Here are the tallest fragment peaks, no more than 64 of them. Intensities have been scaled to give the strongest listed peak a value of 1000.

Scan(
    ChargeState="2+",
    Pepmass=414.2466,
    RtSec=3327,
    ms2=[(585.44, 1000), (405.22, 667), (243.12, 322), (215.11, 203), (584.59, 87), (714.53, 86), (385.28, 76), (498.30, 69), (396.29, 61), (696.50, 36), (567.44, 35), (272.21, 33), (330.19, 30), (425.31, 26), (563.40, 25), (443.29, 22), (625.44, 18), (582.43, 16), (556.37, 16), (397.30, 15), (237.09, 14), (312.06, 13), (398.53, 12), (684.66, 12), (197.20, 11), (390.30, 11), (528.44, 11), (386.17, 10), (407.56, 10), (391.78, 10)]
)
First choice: IESLLSR(+10.01) (confidence 99%)
Molecular formula: C29[13C]6H64N6[15N]4O12 | Precursor error: -0.2 ppm | Explained intensity: 89% | Organism: Staphylococcus aureus | Precursor neutral mass: 826.479 Da | Residues whose order the peaks leave open: S6-R7
Explained peaks:
215.11  a2
243.12  b2
272.21  y2
330.19  b3
385.28  y3
386.17  y3 iso1
405.22  precursor-H2O++
425.31  b4-H2O
443.29  b4
498.30  y4
556.37  b5
567.44  y5-H2O
585.44  y5
696.50  y6-H2O
714.53  y6

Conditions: The sample is from Staphylococcus aureus subsp. aureus str. Newman. The proteins were cleaved with trypsin. Acquired with CID fragmentation. Fragment tolerance: 0.5 m/z.